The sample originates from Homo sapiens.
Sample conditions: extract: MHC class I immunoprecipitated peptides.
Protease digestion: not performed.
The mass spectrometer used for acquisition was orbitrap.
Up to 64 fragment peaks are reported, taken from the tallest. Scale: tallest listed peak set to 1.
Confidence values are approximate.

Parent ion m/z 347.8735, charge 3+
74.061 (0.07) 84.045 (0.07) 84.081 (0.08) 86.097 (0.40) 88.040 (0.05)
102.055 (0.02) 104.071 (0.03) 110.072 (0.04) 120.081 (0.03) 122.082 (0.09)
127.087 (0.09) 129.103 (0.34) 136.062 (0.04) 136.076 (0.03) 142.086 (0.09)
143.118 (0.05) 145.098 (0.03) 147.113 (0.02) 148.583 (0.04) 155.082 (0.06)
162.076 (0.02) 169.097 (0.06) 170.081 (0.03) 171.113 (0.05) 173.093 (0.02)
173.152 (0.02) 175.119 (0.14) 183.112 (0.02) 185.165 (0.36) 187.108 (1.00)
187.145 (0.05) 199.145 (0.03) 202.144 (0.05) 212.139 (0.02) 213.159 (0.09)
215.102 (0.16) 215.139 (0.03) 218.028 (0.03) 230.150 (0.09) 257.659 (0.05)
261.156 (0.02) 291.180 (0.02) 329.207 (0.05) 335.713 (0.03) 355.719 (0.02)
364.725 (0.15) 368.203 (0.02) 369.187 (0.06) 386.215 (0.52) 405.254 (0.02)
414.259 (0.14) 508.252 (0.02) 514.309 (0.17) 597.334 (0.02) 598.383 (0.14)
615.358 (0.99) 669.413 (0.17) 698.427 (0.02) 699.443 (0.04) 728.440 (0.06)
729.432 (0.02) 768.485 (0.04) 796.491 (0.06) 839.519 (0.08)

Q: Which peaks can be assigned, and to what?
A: 175.119 is y1 +R, 386.215 is y3 +PN, 514.309 is y4 +K, 257.659 is y4++, 615.358 is y5 +T, 728.440 is y6 +I, 364.725 is y6++, 414.259 is y7++ +V, 215.102 is b2 +DV, 368.203 is y3-H2O, 369.187 is y3-NH3, 355.719 is y6-H2O++, 405.254 is y7-H2O++, 88.040 is a1, 187.108 is a2, 185.165 is internal-VI-CO, 187.145 is internal-IT-CO, 199.145 is internal-VV, 212.139 is internal-TK-H2O, 213.159 is internal-VI, 215.139 is internal-IT, 230.150 is internal-TK, 74.061 is T immonium, 84.081 is K-NH3 immonium, 86.097 is L/I immonium

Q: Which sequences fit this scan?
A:
1. DVVITKPNR: 0.99

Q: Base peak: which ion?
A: m/z 187.108 is due to a2, that is, the first 2 residues (DV), charge 1+, minus CO.

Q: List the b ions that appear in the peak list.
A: b2.